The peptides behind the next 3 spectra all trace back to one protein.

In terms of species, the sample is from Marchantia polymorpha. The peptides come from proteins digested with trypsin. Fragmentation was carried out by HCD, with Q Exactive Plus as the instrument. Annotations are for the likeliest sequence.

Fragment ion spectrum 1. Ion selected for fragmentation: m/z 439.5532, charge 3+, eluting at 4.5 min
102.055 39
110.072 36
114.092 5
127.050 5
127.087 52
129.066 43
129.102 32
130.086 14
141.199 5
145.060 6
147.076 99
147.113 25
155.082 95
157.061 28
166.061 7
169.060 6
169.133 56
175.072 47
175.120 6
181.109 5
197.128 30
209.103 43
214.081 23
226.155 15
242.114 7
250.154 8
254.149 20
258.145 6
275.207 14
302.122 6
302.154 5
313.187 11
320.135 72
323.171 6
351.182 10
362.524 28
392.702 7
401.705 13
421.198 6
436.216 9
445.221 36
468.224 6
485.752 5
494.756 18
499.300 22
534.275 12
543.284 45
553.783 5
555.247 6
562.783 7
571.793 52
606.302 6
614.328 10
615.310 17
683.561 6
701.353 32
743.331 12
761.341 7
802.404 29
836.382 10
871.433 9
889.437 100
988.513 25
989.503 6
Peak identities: 889.437 is y8; 147.076 is a2; 155.082 is internal GP; 169.133 is internal PV-CO; 127.087 is internal GP-CO; 571.793 is y11++; 175.072 is b2; 543.284 is y10++; 445.221 is y8++; 110.072 is imm. H; 129.102 is y1-H2O; 701.353 is y6; 197.128 is internal PV; 802.404 is y7; 157.061 is b2-H2O; 362.524 is y10+++; 147.113 is y1; 988.513 is y9; 214.081 is b3-H2O; 499.300 is y4; 254.149 is internal GPV; 494.756 is y9++; 615.310 is y12++; 275.207 is y2; 130.086 is y1-NH3; 401.705 is y7++; 534.275 is y10-H2O++; 614.328 is y5; 351.182 is y6++; 871.433 is y8-H2O; 436.216 is y8-H2O++; 250.154 is y4++; 562.783 is y11-H2O++; 242.114 is internal SGP; 392.702 is y7-H2O++; 145.060 is internal SG; 606.302 is y12-H2O++; 127.050 is internal SG-H2O; 485.752 is y9-H2O++
First choice: SSGPVSTSDSHKK
Conf.: 99%

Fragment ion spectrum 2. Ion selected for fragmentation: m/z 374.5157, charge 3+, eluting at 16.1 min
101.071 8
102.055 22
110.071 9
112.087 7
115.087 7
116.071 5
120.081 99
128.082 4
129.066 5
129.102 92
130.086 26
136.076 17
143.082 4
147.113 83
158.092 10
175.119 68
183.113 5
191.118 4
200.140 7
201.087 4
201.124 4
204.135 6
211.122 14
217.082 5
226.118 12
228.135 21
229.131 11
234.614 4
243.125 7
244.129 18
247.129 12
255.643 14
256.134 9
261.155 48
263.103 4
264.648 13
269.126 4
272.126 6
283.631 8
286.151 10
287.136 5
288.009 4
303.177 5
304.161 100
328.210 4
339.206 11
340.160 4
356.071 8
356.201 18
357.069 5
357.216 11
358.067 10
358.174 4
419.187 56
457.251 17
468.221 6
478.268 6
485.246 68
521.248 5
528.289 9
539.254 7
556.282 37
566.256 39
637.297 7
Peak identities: 304.161 is y2; 120.081 is imm. F; 175.119 is y1; 485.246 is b4; 419.187 is y3; 566.256 is y4; 556.282 is b5; 102.055 is imm. E; 356.201 is b3; 457.251 is a4; 158.092 is y1-NH3; 286.151 is y2-H2O; 528.289 is a5; 101.071 is imm. Q; 283.631 is y4++; 243.125 is b4++; 637.297 is y5; 539.254 is b5-NH3; 112.087 is imm. R-NH3; 468.221 is b4-NH3; 287.136 is y2-NH3; 328.210 is a3; 201.087 is internal EA; 234.614 is b4-NH3++; 263.103 is internal FD
First choice: ARQEAFDER
Conf.: 99%

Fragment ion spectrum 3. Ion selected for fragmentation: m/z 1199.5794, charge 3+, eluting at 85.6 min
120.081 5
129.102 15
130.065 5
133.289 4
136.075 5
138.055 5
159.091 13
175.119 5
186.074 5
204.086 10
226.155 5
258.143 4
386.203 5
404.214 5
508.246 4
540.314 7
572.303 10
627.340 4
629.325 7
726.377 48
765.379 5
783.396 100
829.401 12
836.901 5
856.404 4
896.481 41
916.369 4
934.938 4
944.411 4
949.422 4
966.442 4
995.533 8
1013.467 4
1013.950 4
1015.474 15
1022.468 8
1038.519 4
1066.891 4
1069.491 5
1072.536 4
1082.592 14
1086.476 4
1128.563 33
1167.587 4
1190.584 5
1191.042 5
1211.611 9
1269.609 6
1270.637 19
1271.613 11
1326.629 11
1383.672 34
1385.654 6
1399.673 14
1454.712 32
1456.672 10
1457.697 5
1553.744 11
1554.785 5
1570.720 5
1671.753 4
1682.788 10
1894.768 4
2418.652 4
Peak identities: 783.396 is y8; 726.377 is y7; 896.481 is y9; 1383.672 is y14; 1128.563 is b10; 1454.712 is y15; 1270.637 is b12; 1015.474 is b9; 129.102 is y1-H2O; 1082.592 is y11; 1399.673 is b13; 159.091 is imm. W; 829.401 is b8; 1553.744 is b15-NH3; 1326.629 is y13; 572.303 is y5; 1211.611 is y12; 1022.468 is b19++; 995.533 is y10; 540.314 is b5; 629.325 is y6; 1570.720 is b15; 765.379 is y8-H2O; 404.214 is y3; 386.203 is y3-H2O; 226.155 is b2; 1191.042 is y24-NH3++; 856.404 is b17-NH3++; 508.246 is b9++; 627.340 is b6; 1013.950 is b19-NH3++; 949.422 is b18-NH3++; 934.938 is y18++; 1013.467 is b19-H2O++; 258.143 is y2-H2O
First choice: KPSNLSSDWIAAEGNTGWEVAGDESVLGPGPAQEK
Conf.: 99%

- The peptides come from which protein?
  Proton pump-interactor 1 (AXG93_4280s1100, A0A176WN40).

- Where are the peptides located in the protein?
  KPSNLSSDWIAAEGNTGWEVAGDESVLGPGPAQEK (126-160), ARQEAFDER (389-397), SSGPVSTSDSHKK (524-536).

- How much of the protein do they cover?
  Residue count: 57 covered of 742 total (8%).